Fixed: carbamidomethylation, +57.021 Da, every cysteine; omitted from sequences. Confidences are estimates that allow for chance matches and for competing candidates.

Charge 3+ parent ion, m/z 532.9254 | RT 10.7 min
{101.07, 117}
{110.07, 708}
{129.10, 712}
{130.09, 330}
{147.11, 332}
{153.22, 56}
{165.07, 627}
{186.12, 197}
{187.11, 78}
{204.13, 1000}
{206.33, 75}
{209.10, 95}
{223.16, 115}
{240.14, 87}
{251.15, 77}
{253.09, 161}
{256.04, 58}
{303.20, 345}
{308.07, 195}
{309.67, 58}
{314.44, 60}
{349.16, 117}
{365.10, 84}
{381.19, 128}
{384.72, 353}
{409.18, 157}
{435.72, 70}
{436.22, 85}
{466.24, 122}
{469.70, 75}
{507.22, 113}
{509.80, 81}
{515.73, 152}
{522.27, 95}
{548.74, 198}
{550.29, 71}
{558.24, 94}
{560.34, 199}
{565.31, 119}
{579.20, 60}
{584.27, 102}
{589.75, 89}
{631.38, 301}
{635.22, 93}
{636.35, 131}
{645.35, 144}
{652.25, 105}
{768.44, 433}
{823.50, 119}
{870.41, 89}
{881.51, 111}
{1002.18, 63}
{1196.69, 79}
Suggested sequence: M(ox)CGVDHIHAGTVVGK [near certain, 99%]
Elemental formula: C66H109N21O21S2
Calculated monoisotopic mass: 1595.7548 Da
Precursor mass error: -0.3 ppm
Bond coverage: 9 of 14
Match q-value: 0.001
Protein match: Ribulose bisphosphate carboxylase large chain (rbcL, Q9TK52)
Protein's organism: Phaeodactylum tricornutum
Precursor neutral mass: 1595.754 Da
Residues the ladder does not order: M1-C2, V4-D5, H6-I7, G10-V12
Peaks accounted for:
110.07  imm(H)
129.10  y1-H2O
130.09  y1-NH3
147.11  y1
186.12  y2-H2O
187.11  y2-NH3
204.13  y2
209.10  internal HA
223.16  internal HI-CO
251.15  internal HI
253.09  internal DH
303.20  y3
308.07  b2
365.10  b3
384.72  y8²⁺
409.18  internal GVDH
509.80  y10²⁺
560.34  y6
579.20  b5
631.38  y7
636.35  y13-H2O²⁺
645.35  y13²⁺
652.25  b6-CH4SO
768.44  y8

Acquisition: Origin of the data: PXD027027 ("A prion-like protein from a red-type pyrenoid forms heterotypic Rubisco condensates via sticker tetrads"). The sample analysed here came from Phaeodactylum tricornutum CCAP 1055/1. The enzyme used for digestion was trypsin. Fragmentation: HCD; instrument: Q Exactive.